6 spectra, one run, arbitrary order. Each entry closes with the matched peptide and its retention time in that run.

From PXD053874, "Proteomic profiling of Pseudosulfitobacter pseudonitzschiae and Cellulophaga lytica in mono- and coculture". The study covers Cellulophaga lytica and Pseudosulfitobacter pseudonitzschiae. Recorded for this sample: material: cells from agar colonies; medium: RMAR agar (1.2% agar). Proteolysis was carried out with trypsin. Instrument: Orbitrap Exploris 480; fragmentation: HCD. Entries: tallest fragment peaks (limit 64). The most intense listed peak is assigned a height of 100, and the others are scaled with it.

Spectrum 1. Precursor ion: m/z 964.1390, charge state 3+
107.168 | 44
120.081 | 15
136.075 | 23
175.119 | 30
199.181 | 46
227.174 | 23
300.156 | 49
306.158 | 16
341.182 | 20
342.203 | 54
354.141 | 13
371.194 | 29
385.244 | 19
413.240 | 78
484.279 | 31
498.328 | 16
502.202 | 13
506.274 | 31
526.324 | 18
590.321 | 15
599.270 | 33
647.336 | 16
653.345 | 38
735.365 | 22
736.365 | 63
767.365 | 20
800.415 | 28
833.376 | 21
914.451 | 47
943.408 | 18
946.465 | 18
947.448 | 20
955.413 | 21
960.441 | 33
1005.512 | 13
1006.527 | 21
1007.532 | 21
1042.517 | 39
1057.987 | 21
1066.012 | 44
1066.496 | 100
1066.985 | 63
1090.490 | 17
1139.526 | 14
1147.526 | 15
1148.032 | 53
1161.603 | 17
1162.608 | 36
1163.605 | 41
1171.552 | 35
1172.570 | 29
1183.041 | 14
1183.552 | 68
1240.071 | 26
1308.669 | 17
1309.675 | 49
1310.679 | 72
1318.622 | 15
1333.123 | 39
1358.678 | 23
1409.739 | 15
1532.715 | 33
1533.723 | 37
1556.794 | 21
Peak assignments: 175.12 (y1 +R); 306.16 (y2 +M); 506.27 (y4 +SL); 653.35 (y5 +F); 800.42 (y6 +F); 914.45 (y7 +N); 1042.52 (y8 +Q); 1171.55 (y9 +E); 1532.72 (y12 +PTY); 1066.01 (y17^2+); 1147.53 (y18^2+ +Y); 1183.04 (y19^2+ +A); 227.17 (b2 +IL); 342.20 (b3 +D); 413.24 (b4 +A); 526.32 (b5 +I); 1358.68 (b12); 1556.79 (b14 +PT); 199.18 (a2); 385.24 (a4); 498.33 (a5); 300.16 (LDA internal); 341.18 (PDK internal); 371.19 (DAIA internal); 599.27 (PDKEE internal); 120.08 (imm. F); 136.08 (imm. Y); 1533.72 (y12 iso1)
Sequence: ILDAIAYPDKEEPTYEQNFFSLMR
Estimated confidence: secure, 99%
Eluted at 44.8 min

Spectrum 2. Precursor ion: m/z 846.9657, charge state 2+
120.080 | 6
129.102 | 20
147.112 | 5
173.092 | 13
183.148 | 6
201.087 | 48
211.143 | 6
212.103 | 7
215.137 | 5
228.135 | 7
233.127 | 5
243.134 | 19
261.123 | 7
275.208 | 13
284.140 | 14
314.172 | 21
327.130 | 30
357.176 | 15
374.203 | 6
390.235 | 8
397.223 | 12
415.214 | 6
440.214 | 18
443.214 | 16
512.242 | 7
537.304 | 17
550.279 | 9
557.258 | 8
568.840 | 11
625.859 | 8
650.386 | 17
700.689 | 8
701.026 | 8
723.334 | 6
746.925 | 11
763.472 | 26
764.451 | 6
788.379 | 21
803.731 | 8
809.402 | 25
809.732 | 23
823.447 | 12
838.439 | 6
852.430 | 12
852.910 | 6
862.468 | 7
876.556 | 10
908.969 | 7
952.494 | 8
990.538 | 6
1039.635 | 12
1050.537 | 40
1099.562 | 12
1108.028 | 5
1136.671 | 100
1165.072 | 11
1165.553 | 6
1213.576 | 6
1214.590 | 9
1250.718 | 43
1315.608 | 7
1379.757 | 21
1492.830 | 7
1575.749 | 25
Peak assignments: 147.11 (y1 +K); 275.21 (y2 +K); 390.24 (y3 +D); 537.30 (y4 +F); 650.39 (y5 +L); 763.47 (y6 +L); 876.56 (y7 +I); 1136.67 (y9 +PY); 568.84 (y9^2+); 1250.72 (y10 +N); 625.86 (y10^2+); 1379.76 (y11 +E); 1492.83 (y12 +L); 746.93 (y12^2+); 201.09 (b2 +AE); 314.17 (b3 +L); 443.21 (b4 +E); 557.26 (b5 +N); 129.10 (y1-H2O); 173.09 (a2); 212.10 (NP internal); 215.14 (EL-CO internal); 233.13 (PY-CO internal); 243.13 (EL internal); 261.12 (PY internal); 357.18 (LEN internal); 120.08 (imm. F)
Sequence: AELENPYILLFDKK
Estimated confidence: secure, 99%
Eluted at 39.5 min

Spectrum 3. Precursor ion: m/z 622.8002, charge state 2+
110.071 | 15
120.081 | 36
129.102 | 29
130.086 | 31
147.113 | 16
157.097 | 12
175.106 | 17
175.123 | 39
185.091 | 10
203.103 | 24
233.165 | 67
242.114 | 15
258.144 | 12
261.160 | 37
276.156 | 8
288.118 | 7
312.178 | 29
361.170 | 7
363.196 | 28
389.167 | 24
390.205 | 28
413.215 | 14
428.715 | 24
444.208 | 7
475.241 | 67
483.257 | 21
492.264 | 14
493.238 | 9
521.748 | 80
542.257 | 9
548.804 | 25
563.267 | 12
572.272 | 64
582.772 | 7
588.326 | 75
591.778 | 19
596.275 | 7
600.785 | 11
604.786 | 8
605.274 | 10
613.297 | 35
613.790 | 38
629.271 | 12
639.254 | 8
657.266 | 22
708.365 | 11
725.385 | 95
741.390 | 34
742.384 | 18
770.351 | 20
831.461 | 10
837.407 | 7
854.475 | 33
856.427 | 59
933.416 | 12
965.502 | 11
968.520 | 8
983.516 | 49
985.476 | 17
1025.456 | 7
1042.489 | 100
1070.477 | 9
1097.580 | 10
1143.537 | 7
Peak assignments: 312.18 (y2 +HR); 475.24 (y3 +Y); 588.33 (y4 +L); 725.39 (y5 +H); 363.20 (y5^2+); 856.43 (y6 +M); 428.72 (y6^2+); 985.48 (y7 +E); 493.24 (y7^2+); 1042.49 (y8 +G); 521.75 (y8^2+); 1143.54 (y9 +T); 572.27 (y9^2+); 203.10 (b2 +TT); 389.17 (b4 +GE); 657.27 (b6 +MH); 770.35 (b7 +L); 933.42 (b8 +Y); 1070.48 (b9 +H); 708.37 (y5-NH3); 1025.46 (y8-NH3); 563.27 (y9-H2O^2+); 185.09 (b2-H2O); 242.11 (b3-H2O); 639.25 (b6-H2O); 175.11 (a2); 361.17 (a4); 629.27 (a6); 613.79 (precursor-H2O^2+); 288.12 (TGE internal); 110.07 (imm. H)
Sequence: TTGEMHLYHR
Estimated confidence: secure, 99%
Eluted at 15.6 min

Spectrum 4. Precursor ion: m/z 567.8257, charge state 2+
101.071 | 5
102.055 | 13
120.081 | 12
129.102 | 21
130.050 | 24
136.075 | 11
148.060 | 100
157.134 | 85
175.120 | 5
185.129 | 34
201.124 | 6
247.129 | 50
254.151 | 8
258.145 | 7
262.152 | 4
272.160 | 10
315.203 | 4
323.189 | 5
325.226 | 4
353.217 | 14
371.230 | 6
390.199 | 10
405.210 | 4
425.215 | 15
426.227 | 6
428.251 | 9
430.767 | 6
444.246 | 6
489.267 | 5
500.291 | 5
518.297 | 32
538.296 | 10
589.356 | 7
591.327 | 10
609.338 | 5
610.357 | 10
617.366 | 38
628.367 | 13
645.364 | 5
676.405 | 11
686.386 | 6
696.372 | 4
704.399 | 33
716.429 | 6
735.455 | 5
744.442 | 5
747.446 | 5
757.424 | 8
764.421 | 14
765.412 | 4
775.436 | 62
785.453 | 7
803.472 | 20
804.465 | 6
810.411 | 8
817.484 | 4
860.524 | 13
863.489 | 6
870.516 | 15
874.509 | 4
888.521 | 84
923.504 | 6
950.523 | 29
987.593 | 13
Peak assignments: 148.06 (y1 +E); 247.13 (y2 +V); 764.42 (y6); 863.49 (y7 +V); 950.52 (y8 +S); 185.13 (b2 +AL); 272.16 (b3 +S); 371.23 (b4 +V); 628.37 (b6 +KE); 775.44 (b7 +F); 888.52 (b8 +L); 987.59 (b9 +V); 130.05 (y1-H2O); 489.27 (y4-H2O); 254.15 (b3-H2O); 353.22 (b4-H2O); 610.36 (b6-H2O); 757.42 (b7-H2O); 870.52 (b8-H2O); 157.13 (a2); 747.45 (a7); 860.52 (a8); 201.12 (LS internal); 258.15 (KE internal); 315.20 (SVK internal); 444.25 (SVKE internal); 518.30 (KEFL internal); 102.06 (imm. E); 120.08 (imm. F)
Sequence: ALSVKEFLVE
Estimated confidence: secure, 99%
Eluted at 36.3 min

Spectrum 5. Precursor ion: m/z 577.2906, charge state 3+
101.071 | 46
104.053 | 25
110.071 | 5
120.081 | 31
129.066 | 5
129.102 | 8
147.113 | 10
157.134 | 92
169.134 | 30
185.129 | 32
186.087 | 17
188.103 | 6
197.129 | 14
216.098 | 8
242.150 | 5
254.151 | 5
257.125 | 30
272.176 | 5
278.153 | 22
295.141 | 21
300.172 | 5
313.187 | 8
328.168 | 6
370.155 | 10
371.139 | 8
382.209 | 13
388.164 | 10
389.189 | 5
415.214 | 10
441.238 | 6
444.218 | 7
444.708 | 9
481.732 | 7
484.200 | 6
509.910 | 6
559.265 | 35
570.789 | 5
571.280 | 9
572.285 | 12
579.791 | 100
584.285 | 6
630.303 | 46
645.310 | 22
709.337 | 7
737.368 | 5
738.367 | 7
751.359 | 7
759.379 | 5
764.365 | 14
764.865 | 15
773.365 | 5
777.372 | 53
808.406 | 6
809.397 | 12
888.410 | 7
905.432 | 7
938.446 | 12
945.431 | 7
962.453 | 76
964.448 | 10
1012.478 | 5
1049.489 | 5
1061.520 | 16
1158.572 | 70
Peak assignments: 147.11 (y1 +K); 278.15 (y2 +M); 415.21 (y3 +H); 559.27 (y5 +GS); 630.30 (y6 +A); 777.37 (y7 +F); 389.19 (y7^2+); 905.43 (y8 +Q); 962.45 (y9 +G); 481.73 (y9^2+); 1061.52 (y10 +V); 1158.57 (y11 +P); 579.79 (y11^2+); 645.31 (y12^2+ +M); 709.34 (y14^2+ +GA); 773.37 (y15^2+ +Q); 185.13 (b2 +AL); 313.19 (b3 +Q); 572.29 (b6 +GAM); 129.10 (y1-H2O); 888.41 (y8-NH3); 444.22 (y8-H2O^2+); 444.71 (y8-NH3^2+); 945.43 (y9-NH3); 570.79 (y11-H2O^2+); 764.37 (y15-H2O^2+); 808.41 (b9-NH3); 157.13 (a2); 571.28 (precursor-H2O^3+); 129.07 (GA internal); 169.13 (PV-CO internal); 186.09 (QG internal); 197.13 (PV internal); 216.10 (AGS internal); 242.15 (LQ internal); 254.15 (PVG internal); 257.13 (QGA internal); 328.17 (MPV internal); 382.21 (PVGQ internal); 388.16 (QGAM internal); 101.07 (imm. Q); 104.05 (imm. M); 110.07 (imm. H); 120.08 (imm. F); 764.87 (y15-H2O^2+ iso1)
Sequence: ALQGAMPVGQFAGSHMK
Estimated confidence: secure, 99%
Eluted at 25.7 min

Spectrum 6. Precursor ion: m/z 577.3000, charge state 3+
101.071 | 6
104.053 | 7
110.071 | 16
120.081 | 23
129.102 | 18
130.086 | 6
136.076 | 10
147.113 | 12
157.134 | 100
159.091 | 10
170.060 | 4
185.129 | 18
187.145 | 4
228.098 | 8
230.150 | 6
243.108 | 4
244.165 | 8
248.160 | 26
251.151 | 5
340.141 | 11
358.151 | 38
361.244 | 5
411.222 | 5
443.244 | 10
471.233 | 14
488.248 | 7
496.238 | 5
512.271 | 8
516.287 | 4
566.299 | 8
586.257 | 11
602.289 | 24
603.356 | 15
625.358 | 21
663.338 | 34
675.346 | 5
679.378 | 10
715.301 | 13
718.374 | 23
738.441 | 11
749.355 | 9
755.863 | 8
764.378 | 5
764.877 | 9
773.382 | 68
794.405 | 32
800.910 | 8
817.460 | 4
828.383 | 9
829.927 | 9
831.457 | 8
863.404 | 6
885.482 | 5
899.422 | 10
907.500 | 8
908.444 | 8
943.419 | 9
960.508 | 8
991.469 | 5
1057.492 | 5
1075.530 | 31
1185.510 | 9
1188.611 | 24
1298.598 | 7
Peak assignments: 147.11 (y1 +K); 248.16 (y2 +T); 361.24 (y3 +I); 718.37 (y6 +DNQ); 831.46 (y7 +L); 960.51 (y8 +E); 1075.53 (y9 +D); 1188.61 (y10 +L); 663.34 (y11^2+ +H); 773.38 (y13^2+ +GY); 829.93 (y14^2+ +I); 185.13 (b2 +AI); 899.42 (b8); 129.10 (y1-H2O); 130.09 (y1-NH3); 230.15 (y2-H2O); 764.38 (y13-H2O^2+); 157.13 (a2); 243.11 (NQ internal); 251.15 (HL internal); 358.15 (GYH internal); 471.23 (IGYH internal); 101.07 (imm. Q); 110.07 (imm. H); 136.08 (imm. Y); 764.88 (y13-H2O^2+ iso1)
Sequence: AIGYHLDELDNQITK
Estimated confidence: secure, 99%
Eluted at 28.1 min